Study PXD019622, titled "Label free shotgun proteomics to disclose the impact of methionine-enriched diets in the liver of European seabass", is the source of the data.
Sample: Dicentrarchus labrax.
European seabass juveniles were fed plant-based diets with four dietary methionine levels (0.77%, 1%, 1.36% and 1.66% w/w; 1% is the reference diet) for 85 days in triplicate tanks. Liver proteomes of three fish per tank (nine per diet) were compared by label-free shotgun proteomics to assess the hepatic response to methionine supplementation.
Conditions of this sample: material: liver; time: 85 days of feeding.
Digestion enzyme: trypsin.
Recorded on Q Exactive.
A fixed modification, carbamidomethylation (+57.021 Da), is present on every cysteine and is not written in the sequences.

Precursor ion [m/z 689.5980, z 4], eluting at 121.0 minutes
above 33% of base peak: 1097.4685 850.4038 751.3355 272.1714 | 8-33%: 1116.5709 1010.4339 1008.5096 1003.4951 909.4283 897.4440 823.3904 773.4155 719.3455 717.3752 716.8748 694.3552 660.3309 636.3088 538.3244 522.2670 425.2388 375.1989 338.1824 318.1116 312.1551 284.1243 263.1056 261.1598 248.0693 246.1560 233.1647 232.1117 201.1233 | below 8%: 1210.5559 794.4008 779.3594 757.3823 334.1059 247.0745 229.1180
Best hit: ISHGGLEEGKPVDLLLSCVDNFEAR
Match probability: 0.99
Other contenders: -
Precursor mass error: -0.6 ppm | Matched intensity: 63% | Protein's organism: Dicentrarchus labrax | Residues the ladder does not order: I1-S2, G4-E7, G9-K10, P11-D13, A24-R25
Marked peaks:
751.3355 → y6
850.4038 → y7
1097.4685 → y9
636.3088 → y5
246.1560 → y2
717.3752 → b14++ iso1
312.1551 → int PVD
1010.4339 → y8
716.8748 → b14++
773.4155 → b15++
1008.5096 → b10
425.2388 → int PVDL
694.3552 → b7
660.3309 → b13++
522.2670 → y4
375.1989 → y3
823.3904 → b8
201.1233 → b2
248.0693 → int SC
538.3244 → int PVDLL
338.1824 → b3
794.4008 → b22+++
1210.5559 → y10
229.1180 → int DL